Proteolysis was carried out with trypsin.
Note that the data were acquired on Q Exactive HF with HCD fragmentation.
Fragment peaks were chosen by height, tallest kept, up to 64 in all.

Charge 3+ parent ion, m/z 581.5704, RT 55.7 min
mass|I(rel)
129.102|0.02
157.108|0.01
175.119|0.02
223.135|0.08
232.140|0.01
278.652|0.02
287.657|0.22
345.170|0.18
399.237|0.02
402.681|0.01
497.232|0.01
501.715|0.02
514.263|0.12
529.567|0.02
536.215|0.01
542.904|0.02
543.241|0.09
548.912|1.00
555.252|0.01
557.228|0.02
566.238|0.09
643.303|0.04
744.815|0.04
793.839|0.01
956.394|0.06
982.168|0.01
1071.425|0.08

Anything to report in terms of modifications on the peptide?
Yes; phosphorylation on S7.

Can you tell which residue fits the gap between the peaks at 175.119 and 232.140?
The residue mass of glycine (G) is 57.021, which matches the gap of 57.021.

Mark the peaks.
ion	m/z
y1 +R	175.119
y2 +G	232.140
y4(2+) +GR	223.135
y5(2+) +E	287.657
y6(2+) +D	345.170
y7(2+) +D	402.681
b3 +RIE	399.237
b4 +D	514.263
b5 +E	643.303
y1-18	157.108
y5-18(2+)	278.652
y9-98(2+)	501.715
y10-98(2+)	566.238
y13-98(2+)	744.815
b4-17	497.232
b8-98	956.394
b9-98	1071.425
b9-98(2+)	536.215
precursor-98(3+)	548.912

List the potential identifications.
RIEDEES(ph)DDEGRGR - 0.99

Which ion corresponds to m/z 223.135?
The ion y4(2+) accounts for m/z 223.135: the last 4 residues (GRGR), charge 2+.

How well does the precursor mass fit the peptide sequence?
Theory gives m/z 581.5708; the error is then -0.6 ppm.

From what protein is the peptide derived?
Methionine synthase reductase (mtrr-1, Q17574), residues 188 to 201.